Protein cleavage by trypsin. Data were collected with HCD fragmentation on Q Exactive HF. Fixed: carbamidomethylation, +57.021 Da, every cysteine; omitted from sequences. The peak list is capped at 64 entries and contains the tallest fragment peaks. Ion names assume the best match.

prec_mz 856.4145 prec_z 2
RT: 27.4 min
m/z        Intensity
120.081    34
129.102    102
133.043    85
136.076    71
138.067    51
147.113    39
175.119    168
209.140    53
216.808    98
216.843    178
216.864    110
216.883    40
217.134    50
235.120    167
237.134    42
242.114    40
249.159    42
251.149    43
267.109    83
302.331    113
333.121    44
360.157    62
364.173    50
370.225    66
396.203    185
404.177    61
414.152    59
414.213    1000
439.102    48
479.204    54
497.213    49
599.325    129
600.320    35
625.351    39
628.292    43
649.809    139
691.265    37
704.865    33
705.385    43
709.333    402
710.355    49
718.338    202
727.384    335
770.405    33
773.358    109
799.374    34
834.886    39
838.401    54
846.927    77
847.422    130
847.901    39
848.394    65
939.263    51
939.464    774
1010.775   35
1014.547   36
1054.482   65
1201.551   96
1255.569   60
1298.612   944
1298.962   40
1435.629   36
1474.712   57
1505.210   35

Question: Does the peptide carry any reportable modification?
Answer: Modifications to report: none.

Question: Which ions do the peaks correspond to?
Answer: 120.081 imm(F), 136.076 imm(Y), 175.119 y1, 235.120 int HP, 249.159 a2, 251.149 int LH, 360.157 int PFD, 396.203 b3-H2O, 414.213 b3, 497.213 int HPFD, 599.325 y5, 649.809 y11^2, 709.333 y12-H2O^2, 710.355 y6-NH3, 718.338 y12^2, 727.384 y6, 773.358 b6, 847.901 prec-NH3^2, 939.464 y8, 1054.482 y9, 1201.551 y10, 1298.612 y11

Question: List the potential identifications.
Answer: {"YLHPFDPDQPQAQR": "secure"}

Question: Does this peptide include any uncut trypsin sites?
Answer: There are none.

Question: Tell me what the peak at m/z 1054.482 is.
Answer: The identity of the m/z 1054.482 peak is y9: the last 9 residues (DPDQPQAQR), charge 1+.

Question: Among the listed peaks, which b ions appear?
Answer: b3 and b6.

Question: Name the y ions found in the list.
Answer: y1, y5, y6, y8, y9, y10, y11 and y12.